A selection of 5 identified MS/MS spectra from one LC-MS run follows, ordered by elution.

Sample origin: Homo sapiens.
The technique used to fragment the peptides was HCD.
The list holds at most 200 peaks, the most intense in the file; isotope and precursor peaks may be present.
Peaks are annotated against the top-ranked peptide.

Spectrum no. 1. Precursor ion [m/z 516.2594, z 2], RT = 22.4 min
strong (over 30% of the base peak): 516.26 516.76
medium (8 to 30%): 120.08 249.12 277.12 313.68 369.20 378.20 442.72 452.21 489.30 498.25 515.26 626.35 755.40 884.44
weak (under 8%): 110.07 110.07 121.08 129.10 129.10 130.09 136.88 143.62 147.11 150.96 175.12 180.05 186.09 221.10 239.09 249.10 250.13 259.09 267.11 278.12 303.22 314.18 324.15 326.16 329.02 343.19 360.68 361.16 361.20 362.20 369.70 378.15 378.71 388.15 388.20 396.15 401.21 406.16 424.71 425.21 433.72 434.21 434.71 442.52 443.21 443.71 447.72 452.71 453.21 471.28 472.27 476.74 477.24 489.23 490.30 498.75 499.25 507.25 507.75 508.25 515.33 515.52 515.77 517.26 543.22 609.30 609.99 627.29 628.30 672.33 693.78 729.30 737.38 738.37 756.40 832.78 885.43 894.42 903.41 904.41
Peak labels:
mz,ion
147.11,y1
303.22,y2
489.30,y3
626.35,y4
313.68,y4^2
755.40,y5
378.20,y5^2
884.44,y6
442.72,y6^2
277.12,b2
406.16,b3
543.22,b4
729.30,b5
129.10,y1-18
130.09,y1-17
471.28,y3-18
472.27,y3-17
737.38,y5-18
738.37,y5-17
369.20,y5-18^2
433.72,y6-18^2
434.21,y6-17^2
388.15,b3-18
249.12,a2
507.25,precursor-18^2
507.75,precursor-17^2
516.26,precursor^2
249.10,internal EH-18
259.09,internal EE
267.11,internal EH
324.15,internal HW
343.19,internal WR
396.15,internal EEH
110.07,immonium H
120.08,immonium F
121.08,immonium F M+1
250.13,a2 M+1
278.12,b2 M+1
314.18,y4^2 M+1
369.70,y5-18^2 M+1
378.71,y5^2 M+1
490.30,y3 M+1
508.25,precursor-17^2 M+1
516.76,precursor^2 M+1
517.26,precursor^2 M+2
756.40,y5 M+1
Hits: {"FEEHWRK": "confident"}

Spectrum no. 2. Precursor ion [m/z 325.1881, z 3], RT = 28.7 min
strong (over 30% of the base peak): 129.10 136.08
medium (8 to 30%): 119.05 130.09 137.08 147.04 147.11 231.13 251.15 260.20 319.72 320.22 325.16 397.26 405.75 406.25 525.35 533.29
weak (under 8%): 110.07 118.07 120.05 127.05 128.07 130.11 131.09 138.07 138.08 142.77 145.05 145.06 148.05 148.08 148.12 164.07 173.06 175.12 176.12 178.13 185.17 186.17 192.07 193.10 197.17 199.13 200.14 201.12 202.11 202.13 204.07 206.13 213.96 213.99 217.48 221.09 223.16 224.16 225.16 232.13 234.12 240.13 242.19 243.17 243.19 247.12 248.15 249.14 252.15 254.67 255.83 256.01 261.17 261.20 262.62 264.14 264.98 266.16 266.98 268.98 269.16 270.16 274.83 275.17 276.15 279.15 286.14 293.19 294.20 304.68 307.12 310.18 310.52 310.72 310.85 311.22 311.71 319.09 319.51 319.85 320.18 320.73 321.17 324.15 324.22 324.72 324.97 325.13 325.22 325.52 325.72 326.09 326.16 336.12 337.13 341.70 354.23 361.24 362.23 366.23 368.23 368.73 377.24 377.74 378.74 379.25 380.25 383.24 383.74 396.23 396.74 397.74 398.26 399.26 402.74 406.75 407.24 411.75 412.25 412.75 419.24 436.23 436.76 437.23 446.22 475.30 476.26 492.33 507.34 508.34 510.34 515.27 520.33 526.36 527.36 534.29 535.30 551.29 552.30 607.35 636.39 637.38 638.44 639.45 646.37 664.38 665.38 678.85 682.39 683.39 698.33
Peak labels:
mz,ion
147.11,y1
260.20,y2
397.26,y3
199.13,y3^2
525.35,y4
638.44,y5
319.72,y5^2
377.24,y6^2
405.75,y7^2
221.09,b2
336.12,b3
129.10,y1-18
130.09,y1-17
242.19,y2-18
243.17,y2-17
379.25,y3-18
507.34,y4-18
254.67,y4-17^2
368.23,y6-18^2
396.74,y7-18^2
193.10,a2
319.51,precursor-17^3
145.06,internal GD-28
173.06,internal GD
223.16,internal HL-28
251.15,internal HL
266.16,internal KH
286.14,internal GDL
492.33,internal LKHL
110.07,immonium H
136.08,immonium Y
130.11,y1-18 M+1
131.09,y1-17 M+1
137.08,immonium Y M+1
138.08,immonium Y M+2
148.12,y1 M+1
224.16,internal HL-28 M+1
243.19,y2-18 M+1
252.15,internal HL M+1
261.20,y2 M+1
319.85,precursor-17^3 M+1
320.22,y5^2 M+1
320.73,y5^2 M+2
337.13,b3 M+1
377.74,y6^2 M+1
398.26,y3 M+1
399.26,y3 M+2
406.25,y7^2 M+1
406.75,y7^2 M+2
526.36,y4 M+1
527.36,y4 M+2
639.45,y5 M+1
Hits: {"YGDLKHLK": "confident"}

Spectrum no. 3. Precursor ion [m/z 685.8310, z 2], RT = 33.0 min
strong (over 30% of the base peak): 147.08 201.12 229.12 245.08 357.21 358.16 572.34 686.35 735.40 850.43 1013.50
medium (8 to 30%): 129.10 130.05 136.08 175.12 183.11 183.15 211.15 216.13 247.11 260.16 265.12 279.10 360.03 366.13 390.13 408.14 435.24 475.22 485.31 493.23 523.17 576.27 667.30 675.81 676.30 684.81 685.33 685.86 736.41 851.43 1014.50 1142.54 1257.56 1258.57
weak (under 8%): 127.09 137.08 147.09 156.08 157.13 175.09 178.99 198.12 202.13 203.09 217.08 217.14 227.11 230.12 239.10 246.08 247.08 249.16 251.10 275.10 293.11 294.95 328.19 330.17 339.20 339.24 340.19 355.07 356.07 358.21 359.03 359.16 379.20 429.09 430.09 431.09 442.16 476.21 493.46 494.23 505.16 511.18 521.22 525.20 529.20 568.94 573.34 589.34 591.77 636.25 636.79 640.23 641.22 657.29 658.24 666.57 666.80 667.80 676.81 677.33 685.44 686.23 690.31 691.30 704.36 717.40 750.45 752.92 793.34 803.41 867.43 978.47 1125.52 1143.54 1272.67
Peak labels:
mz,ion
147.08,y1
260.16,y2
357.21,y3
485.31,y4
572.34,y5
735.40,y6
850.43,y7
1013.50,y8
1142.54,y9
1257.56,y10
229.12,b2
358.16,b3
521.22,b4
636.25,b5
130.05,y1-17
340.19,y3-17
717.40,y6-18
1125.52,y9-17
201.12,a2
330.17,a3
493.23,a4
183.15,internal PI-28
198.12,internal SK-18
211.15,internal PI
216.13,internal SK
217.08,internal DE-28
245.08,internal DE
251.10,internal YS
265.12,internal EY-28
275.10,internal EY-18
279.10,internal YD
293.11,internal EY
339.24,internal KPI
366.13,internal DYS
379.20,internal YSK
390.13,internal DEY-18
408.14,internal DEY
442.16,internal YDY
494.23,internal DYSK
523.17,internal DEYD
529.20,internal YDYS
136.08,immonium Y
137.08,immonium Y M+1
202.13,a2 M+1
217.14,internal SK M+1
230.12,b2 M+1
246.08,internal DE M+1
358.21,y3 M+1
359.16,b3 M+1
573.34,y5 M+1
736.41,y6 M+1
851.43,y7 M+1
1014.50,y8 M+1
1143.54,y9 M+1
Hits: {"IDEYDYSKPIQ": "confident"}

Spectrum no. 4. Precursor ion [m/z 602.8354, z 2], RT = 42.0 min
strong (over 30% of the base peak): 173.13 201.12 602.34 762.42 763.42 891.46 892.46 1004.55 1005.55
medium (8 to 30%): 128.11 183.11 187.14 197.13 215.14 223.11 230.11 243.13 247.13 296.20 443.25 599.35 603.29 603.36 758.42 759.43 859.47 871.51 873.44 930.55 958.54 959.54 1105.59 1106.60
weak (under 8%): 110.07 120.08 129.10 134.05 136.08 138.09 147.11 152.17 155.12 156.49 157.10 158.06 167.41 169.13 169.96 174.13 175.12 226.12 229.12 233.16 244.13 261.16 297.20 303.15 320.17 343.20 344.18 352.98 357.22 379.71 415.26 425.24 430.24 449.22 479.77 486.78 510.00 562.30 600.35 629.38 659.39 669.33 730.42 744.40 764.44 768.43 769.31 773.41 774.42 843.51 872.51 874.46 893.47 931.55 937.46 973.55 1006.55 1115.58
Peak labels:
mz,ion
134.05,y1
247.13,y2
599.35,y5
891.46,y7
1004.55,y8
1105.59,y9
201.12,b2
443.25,b4
762.42,b6
859.47,b7
430.24,b7^2
958.54,b8
479.77,b8^2
229.12,y2-18
873.44,y7-18
183.11,b2-18
296.20,b3-18
425.24,b4-18
744.40,b6-18
173.13,a2
415.26,a4
930.55,a8
169.13,internal PV-28
187.14,internal TL-28
197.13,internal PV
215.14,internal TL
243.13,internal LE
320.17,internal YR
344.18,internal TLE
449.22,internal EYR
562.30,internal LEYR
136.08,immonium Y
174.13,a2 M+1
297.20,b3-18 M+1
600.35,y5 M+1
763.42,b6 M+1
892.46,y7 M+1
893.47,y7 M+2
931.55,a8 M+1
959.54,b8 M+1
1005.55,y8 M+1
1006.55,y8 M+2
1106.60,y9 M+1
Hits: {"VTLEYRPVID": "confident"}

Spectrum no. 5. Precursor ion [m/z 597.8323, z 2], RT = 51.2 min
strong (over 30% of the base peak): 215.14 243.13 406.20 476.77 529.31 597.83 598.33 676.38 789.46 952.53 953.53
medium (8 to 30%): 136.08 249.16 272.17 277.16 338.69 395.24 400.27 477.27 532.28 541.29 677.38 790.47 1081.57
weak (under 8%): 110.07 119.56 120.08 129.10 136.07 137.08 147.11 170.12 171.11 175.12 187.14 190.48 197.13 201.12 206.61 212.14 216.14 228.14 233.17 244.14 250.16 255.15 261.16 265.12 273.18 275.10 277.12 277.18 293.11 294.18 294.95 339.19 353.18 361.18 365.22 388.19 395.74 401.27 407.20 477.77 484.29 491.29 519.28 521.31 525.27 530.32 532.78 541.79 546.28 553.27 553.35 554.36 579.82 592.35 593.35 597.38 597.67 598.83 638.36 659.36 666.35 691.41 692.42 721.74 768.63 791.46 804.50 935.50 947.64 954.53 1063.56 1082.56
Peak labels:
mz,ion
175.12,y1
272.17,y2
400.27,y3
529.31,y4
676.38,y5
338.69,y5^2
789.46,y6
395.24,y6^2
952.53,y7
476.77,y7^2
1081.57,y8
541.29,y8^2
243.13,b2
406.20,b3
519.28,b4
666.35,b5
255.15,y2-17
659.36,y5-17
935.50,y7-17
1063.56,y8-18
532.28,y8-18^2
388.19,b3-18
215.14,a2
491.29,a4
638.36,a5
597.83,precursor^2
233.17,internal LF-28
249.16,internal YL-28
261.16,internal LF
265.12,internal EY-28
275.10,internal EY-18
277.16,internal YL
293.11,internal EY
553.27,internal EYLF
120.08,immonium F
136.08,immonium Y
137.08,immonium Y M+1
216.14,a2 M+1
244.14,b2 M+1
250.16,internal YL-28 M+1
273.18,y2 M+1
339.19,y5^2 M+1
395.74,y6^2 M+1
401.27,y3 M+1
407.20,b3 M+1
477.27,y7^2 M+1
477.77,y7^2 M+2
530.32,y4 M+1
532.78,y8-18^2 M+1
541.79,y8^2 M+1
598.33,precursor^2 M+1
598.83,precursor^2 M+2
677.38,y5 M+1
790.47,y6 M+1
953.53,y7 M+1
954.53,y7 M+2
Hits: {"LEYLFEKPR": "confident"}